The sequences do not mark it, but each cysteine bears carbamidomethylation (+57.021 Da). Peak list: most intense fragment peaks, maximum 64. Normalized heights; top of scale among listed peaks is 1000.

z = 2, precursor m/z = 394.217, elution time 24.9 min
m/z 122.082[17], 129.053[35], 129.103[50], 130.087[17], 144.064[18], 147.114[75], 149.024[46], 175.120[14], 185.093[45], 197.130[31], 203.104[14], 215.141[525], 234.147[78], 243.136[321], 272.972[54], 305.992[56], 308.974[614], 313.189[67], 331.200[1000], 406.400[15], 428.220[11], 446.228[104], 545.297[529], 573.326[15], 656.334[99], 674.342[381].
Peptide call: LEVDPSK
Match probability: 90%
Could also be: IEVDPSK, probability 10%
Molecular formula: C34H58N8O13
Matched intensity: 78%
Backbone bonds with an ion: 6 of 6
Order taken from the database: none
Peak labels, taking the likeliest candidate:
m/z 122.082[17] = ?, 129.053[35] = ?, 129.103[50] = y1-H2O, 130.087[17] = y1-NH3, 144.064[18] = ?, 147.114[75] = y1, 149.024[46] = ?, 175.120[14] = ?, 185.093[45] = internal PS, 197.130[31] = ?, 203.104[14] = ?, 215.141[525] = a2, 234.147[78] = y2, 243.136[321] = b2, 272.972[54] = ?, 305.992[56] = ?, 308.974[614] = ?, 313.189[67] = y3-H2O, 331.200[1000] = y3, 406.400[15] = ?, 428.220[11] = y4-H2O, 446.228[104] = y4, 545.297[529] = y5, 573.326[15] = ?, 656.334[99] = y6-H2O, 674.342[381] = y6.

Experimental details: Origin (species): Homo sapiens. Peptides were generated by digestion with trypsin. Spectra were acquired by HCD fragmentation.